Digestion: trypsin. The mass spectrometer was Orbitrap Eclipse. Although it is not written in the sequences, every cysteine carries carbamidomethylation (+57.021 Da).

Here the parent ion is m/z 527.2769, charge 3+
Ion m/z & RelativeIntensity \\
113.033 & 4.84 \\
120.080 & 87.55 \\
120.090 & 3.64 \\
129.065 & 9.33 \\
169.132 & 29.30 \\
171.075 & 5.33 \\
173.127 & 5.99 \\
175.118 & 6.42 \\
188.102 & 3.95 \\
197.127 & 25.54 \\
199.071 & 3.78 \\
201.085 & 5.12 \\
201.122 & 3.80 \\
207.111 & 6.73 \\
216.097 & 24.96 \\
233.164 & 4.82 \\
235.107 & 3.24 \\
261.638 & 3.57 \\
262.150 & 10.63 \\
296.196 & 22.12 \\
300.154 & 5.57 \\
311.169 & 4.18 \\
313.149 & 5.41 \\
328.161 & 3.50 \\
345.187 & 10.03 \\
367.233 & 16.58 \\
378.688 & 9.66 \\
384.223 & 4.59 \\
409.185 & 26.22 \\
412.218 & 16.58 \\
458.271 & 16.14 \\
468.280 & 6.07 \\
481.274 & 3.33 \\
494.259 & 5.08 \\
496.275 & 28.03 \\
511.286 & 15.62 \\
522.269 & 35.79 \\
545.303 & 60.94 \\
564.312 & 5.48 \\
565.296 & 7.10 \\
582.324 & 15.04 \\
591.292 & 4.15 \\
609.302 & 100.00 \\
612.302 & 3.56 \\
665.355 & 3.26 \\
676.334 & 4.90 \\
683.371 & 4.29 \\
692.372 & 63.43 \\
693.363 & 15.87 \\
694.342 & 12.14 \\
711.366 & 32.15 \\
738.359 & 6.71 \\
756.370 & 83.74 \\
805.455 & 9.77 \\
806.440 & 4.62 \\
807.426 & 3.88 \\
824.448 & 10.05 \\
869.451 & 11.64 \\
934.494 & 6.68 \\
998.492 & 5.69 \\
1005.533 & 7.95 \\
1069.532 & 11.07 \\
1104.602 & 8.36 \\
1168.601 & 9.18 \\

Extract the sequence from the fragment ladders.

The precursor m/z of 527.2769 at charge 3+ translates to a neutral mass of 1578.809 Da.

Stepping through the y ions from the C-terminus, beginning from water plus a proton (19.018):
y1 175.118: +156.100 = R
y2 262.150: +87.032 = S
y3 409.185: +147.035 = M(+15.99)
y4 522.269: +113.084 = L/I
y5 609.302: +87.033 = S
y6 756.370: +147.068 = F
y7 869.451: +113.081 = L/I
y8 998.492: +129.041 = E
y9 1069.532: +71.040 = A
y10 1168.601: +99.069 = V
Delta (MH+ - last y): 411.22 = an unresolved gap

b series, N-terminal residue first, counted from a proton (1.007):
b2 216.097: +215.090 = a gap that may be N + T, or Q + S (this step gives no order)
b3 313.149: +97.052 = P
b4 412.218: +99.069 = V
b5 511.286: +99.068 = V
b6 582.324: +71.038 = A
b7 711.366: +129.042 = E
b8 824.448: +113.082 = L/I

From these steps alone: [gap 215.090]PVVAELFSLM[Oxidation]SR. Leu and Ile weigh the same, so both are written L.

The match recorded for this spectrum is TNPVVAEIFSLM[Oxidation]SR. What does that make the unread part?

215.090: TN, 215.091 by calculation
Peptide mass: 1578.808 Da (calculated).

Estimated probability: 99%
Marked peaks:
609.302,y5
120.080,imm. F
756.370,y6
692.372,y6-CH4SO
545.303,y5-CH4SO
522.269,y4
711.366,b7
169.132,internal PV-CO
496.275,internal PVVAE
409.185,y3
197.127,internal PV
216.097,b2
296.196,internal PVV
367.233,internal PVVA
412.218,b4
458.271,y4-CH4SO
511.286,b5
582.324,b6
694.342,b7-NH3
869.451,y7
1069.532,y9
262.150,y2
824.448,b8
345.187,y3-CH4SO
805.455,y7-CH4SO
378.688,y6++
1168.601,y10
1104.602,y10-CH4SO
1005.533,y9-CH4SO
565.296,b6-NH3
207.111,internal FS-CO
738.359,y6-H2O
934.494,y8-CH4SO
175.118,y1
173.127,internal SL-CO
998.492,y8
300.154,internal VAE
564.312,b6-H2O
313.149,b3
201.085,internal AE
494.259,b5-NH3
806.440,b8-H2O
384.223,a4
683.371,a7
311.169,internal NPV
591.292,y5-H2O
188.102,a2
807.426,b8-NH3
201.122,internal SL
199.071,b2-NH3
261.638,y4++
235.107,internal FS